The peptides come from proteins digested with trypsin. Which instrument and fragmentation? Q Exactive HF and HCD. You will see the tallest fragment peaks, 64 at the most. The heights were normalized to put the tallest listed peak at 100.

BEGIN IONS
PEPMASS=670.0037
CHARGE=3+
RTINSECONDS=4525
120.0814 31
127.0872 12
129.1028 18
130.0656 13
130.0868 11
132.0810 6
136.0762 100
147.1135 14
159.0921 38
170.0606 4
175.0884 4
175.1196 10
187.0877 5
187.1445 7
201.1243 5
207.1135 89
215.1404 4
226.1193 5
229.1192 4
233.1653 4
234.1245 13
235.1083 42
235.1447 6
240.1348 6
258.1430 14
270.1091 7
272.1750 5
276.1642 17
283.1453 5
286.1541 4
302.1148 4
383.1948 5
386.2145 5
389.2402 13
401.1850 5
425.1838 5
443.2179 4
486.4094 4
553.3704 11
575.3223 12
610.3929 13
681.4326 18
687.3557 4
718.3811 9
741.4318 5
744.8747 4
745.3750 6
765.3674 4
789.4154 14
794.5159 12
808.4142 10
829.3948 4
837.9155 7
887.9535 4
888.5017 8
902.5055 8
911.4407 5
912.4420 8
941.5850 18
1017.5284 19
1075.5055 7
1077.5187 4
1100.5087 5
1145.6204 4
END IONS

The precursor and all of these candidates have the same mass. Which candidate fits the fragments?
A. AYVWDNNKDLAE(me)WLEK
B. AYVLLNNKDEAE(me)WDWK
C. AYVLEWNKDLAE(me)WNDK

Answer: A (AYVWDNNKDLAE(me)WLEK). Matching the b and y ions to the spectrum gives 12 for A, 3 for B and 3 for C.

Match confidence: 0.90
Fragment ions: y1-H2O at 129.1028; y2-NH3^2+ at 130.0656; y1-NH3 at 130.0868; immonium Y at 136.0762; y1 at 147.1135; immonium W at 159.0921; int. DL-CO at 201.1243; a2 at 207.1135; int. DL at 229.1192; b2 at 235.1083; y2-H2O at 258.1430; int. VW at 286.1541; int. WD at 302.1148; y3 at 389.2402; int. VWD at 401.1850; int. DLAE(me) at 443.2179; y4 at 575.3223; y11^2+ at 687.3557; y5 at 718.3811; y12^2+ at 744.8747; y12^2+ iso1 at 745.3750; y6 at 789.4154; y13-NH3^2+ at 829.3948; y13^2+ at 837.9155; y7 at 902.5055; y8 at 1017.5284; y9 at 1145.6204